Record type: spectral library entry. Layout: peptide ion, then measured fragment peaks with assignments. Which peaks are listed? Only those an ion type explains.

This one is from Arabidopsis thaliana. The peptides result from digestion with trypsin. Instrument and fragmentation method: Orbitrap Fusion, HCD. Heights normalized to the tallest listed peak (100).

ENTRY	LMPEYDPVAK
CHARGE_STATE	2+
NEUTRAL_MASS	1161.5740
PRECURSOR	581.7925
Product m/z,Relative,Ion
86.096,6,immonium L/I
129.101,7,y1-H2O
130.085,3,y1-NH3
147.112,6,y1
169.133,43,internal PV-CO
197.127,3,internal PV
199.107,19,internal PE-CO
200.138,4,y2-H2O
217.136,38,a2
218.149,14,y2
227.102,22,internal PE
245.130,6,b2
268.167,3,internal PVA
414.270,58,y4
459.731,100,y8 2+
505.192,29,internal PEYD
529.295,5,y5
692.360,34,y6
701.313,9,internal PEYDPV
821.404,24,y7
918.455,49,y8
Conf.: very strong, 99%

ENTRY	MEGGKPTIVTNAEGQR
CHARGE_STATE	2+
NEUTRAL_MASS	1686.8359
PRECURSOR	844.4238
Product m/z,Relative,Ion
175.119,10,y1
233.096,9,a2
243.145,31,internal GGK
244.093,7,internal EGG
261.089,14,b2
312.190,6,internal PTI
318.112,10,b3
360.199,12,y3
375.134,9,b4
503.230,10,b5
775.368,18,y7
874.432,17,y8
875.441,19,y8 13C
987.527,8,y9
1167.601,6,y11-H2O
1168.605,10,y11-NH3
1185.619,100,y11
Conf.: very strong, 99%

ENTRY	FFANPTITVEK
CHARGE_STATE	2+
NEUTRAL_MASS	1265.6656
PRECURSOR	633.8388
Product m/z,Relative,Ion
120.081,100,immonium F
147.112,6,y1
186.088,4,internal AN
219.112,6,internal FA
258.145,4,y2-H2O
267.150,73,a2
276.156,7,y2
295.144,49,b2
295.179,5,y5 2+
333.157,4,internal FAN
366.181,13,b3
375.226,3,y3
394.233,8,y7 2+
463.200,3,b4-NH3
476.272,17,y4
589.347,3,y5
690.408,5,y6
787.456,40,y7
901.494,13,y8
972.538,21,y9
Conf.: very strong, 99%

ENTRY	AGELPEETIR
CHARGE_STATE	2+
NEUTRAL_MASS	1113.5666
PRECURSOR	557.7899
Product m/z,Relative,Ion
84.045,3,immonium E-H2O
86.097,8,immonium L/I
101.072,3,a2
102.056,9,immonium E
129.068,17,b2
175.122,4,y1
187.074,5,internal GE
197.132,3,internal TI-H2O
215.143,3,internal TI
230.119,4,a3
243.138,4,internal EL
258.112,37,b3
300.161,4,internal GEL
343.204,4,a4
371.199,3,b4
372.705,22,y6 2+
389.258,4,y3
429.246,3,y7 2+
518.302,7,y4
647.348,7,y5
727.372,2,y6-NH3
744.401,100,y6
857.491,8,y7
Conf.: very strong, 99%

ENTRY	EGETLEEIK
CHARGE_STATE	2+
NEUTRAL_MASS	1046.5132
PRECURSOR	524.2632
Product m/z,Relative,Ion
84.044,53,immonium E-H2O
86.096,100,immonium L/I
102.055,59,a1
129.102,18,y1-H2O
130.086,18,y1-NH3
147.113,37,y1
169.061,24,b2-H2O
187.071,13,b2
259.092,12,internal EE
260.196,31,y2
298.104,14,b3-H2O
371.228,16,y3-H2O
372.177,14,internal LEE
399.152,22,b4-H2O
500.271,13,y4-H2O
518.282,40,y4
631.365,17,y5
732.415,16,y6
Conf.: very strong, 99%

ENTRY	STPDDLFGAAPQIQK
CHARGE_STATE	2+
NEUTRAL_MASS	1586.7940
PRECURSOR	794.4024
Product m/z,Relative,Ion
129.102,7,y1-H2O
143.081,6,internal AA
147.112,7,y1
161.092,8,a2
185.093,7,internal PD-CO
189.087,9,b2
213.087,22,internal PD
226.118,23,internal PQ
257.161,7,y2-H2O
258.145,14,a3
275.172,14,y2
328.114,97,internal PDD
339.203,15,internal PQI
388.255,19,y3
410.241,5,internal APQI
441.199,34,internal PDDL
467.261,15,internal PQIQ
588.268,6,internal PDDLF
613.368,100,y5
684.405,40,y6
700.366,18,y13 2+
755.444,15,y7
812.464,96,y8
959.532,87,y9
1072.625,11,y10
1187.642,9,y11
1302.674,9,y12
1399.719,10,y13
Conf.: very strong, 99%